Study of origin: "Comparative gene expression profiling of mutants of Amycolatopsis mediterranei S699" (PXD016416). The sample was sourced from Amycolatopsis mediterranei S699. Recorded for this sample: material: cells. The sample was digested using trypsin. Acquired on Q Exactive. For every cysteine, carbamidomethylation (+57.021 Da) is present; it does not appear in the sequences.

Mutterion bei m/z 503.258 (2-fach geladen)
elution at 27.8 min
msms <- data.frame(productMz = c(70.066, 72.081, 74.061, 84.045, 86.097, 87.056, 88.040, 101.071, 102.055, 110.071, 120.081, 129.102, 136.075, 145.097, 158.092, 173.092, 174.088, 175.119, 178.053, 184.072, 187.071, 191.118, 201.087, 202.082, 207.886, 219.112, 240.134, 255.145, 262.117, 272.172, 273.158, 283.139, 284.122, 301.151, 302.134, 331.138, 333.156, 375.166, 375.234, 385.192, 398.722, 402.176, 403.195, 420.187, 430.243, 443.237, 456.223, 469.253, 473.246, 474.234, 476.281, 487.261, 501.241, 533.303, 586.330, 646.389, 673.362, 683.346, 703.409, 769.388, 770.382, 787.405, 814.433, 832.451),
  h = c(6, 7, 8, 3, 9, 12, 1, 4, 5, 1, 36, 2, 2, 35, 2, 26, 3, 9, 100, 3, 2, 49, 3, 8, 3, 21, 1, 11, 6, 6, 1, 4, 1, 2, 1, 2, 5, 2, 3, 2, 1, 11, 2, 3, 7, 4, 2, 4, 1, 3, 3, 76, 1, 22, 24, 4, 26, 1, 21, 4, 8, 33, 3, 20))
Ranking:
1) AFNSVGGTPR (almost certain)
PTMs: none
Chemical formula: C43H68N14O14
Theoretical neutral mass: 1004.5039 Da
Share of listed intensity explained: 57%
Cleavages seen: 7 of 9
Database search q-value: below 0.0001
Protein's organism: Amycolatopsis mediterranei
Residues the ladder does not order: A1-F2, G7-T8
Ion assignments: immonium P at 70.066; immonium V at 72.081; immonium T at 74.061; immonium N at 87.056; immonium F at 120.081; y_1-17 at 158.092; internal NS-28 at 174.088; y_1 at 175.119; internal NS-18 at 184.072; a_2 at 191.118; internal NS at 202.082; b_2 at 219.112; y_2-17 at 255.145; internal FN at 262.117; y_2 at 272.172; internal NSV-18 at 283.139; internal NSV at 301.151; b_3 at 333.156; b_4-18 at 402.176; b_4 at 420.187; y_4 at 430.243; y_5-18 at 469.253; y_5 at 487.261; b_5-18 at 501.241; y_6 at 586.330; y_7 at 673.362; y_8-18 at 769.388; y_8-17 at 770.382; y_8 at 787.405